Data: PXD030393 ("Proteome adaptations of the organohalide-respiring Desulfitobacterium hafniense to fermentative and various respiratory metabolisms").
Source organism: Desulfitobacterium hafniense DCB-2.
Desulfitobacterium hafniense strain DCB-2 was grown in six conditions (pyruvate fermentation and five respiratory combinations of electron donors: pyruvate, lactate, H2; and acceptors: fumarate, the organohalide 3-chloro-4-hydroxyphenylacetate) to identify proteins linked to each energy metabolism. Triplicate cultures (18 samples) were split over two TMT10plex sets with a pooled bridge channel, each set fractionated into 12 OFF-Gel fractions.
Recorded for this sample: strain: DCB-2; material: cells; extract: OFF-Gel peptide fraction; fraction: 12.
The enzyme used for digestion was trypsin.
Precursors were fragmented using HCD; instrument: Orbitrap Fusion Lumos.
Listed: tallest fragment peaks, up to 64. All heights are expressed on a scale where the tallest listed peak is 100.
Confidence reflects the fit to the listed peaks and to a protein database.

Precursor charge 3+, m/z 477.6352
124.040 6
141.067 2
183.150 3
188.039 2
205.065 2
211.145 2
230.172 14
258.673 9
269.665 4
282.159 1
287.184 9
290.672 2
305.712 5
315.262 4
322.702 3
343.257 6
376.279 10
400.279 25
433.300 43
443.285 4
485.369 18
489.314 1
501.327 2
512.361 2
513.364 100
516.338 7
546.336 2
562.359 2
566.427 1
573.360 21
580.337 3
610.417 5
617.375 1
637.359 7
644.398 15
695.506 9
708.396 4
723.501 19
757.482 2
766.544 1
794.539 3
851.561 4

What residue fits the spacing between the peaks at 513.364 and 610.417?
A residue mass of 97.053, that of proline (P), matches the observed gap of 97.053.

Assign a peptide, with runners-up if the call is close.
(tmt)-IGLPLAGM(ox)GK(tmt)
Conf.: 99%

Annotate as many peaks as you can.
- b3, 513.364
- y2, 433.300
- b2, 400.279
- y4-64, 573.360
- b5, 723.501
- a3, 485.369
- y5-64, 644.398
- tag ion, 230.172
- y1, 376.279
- a5, 695.506
- y3-64(2+), 258.673
- y3-64, 516.338
- y4, 637.359
- b1, 343.257
- b4, 610.417
- b7, 851.561
- y5, 708.396
- a1, 315.262
- internal LP-28, 183.150
- b6, 794.539
- y3, 580.337
- y3(2+), 290.672
- y6-64, 757.482
- internal LP, 211.145
- internal GM(ox), 205.065
- a6, 766.544
- y3-17(2+), 282.159

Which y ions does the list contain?
y1, y2, y3, y4 and y5.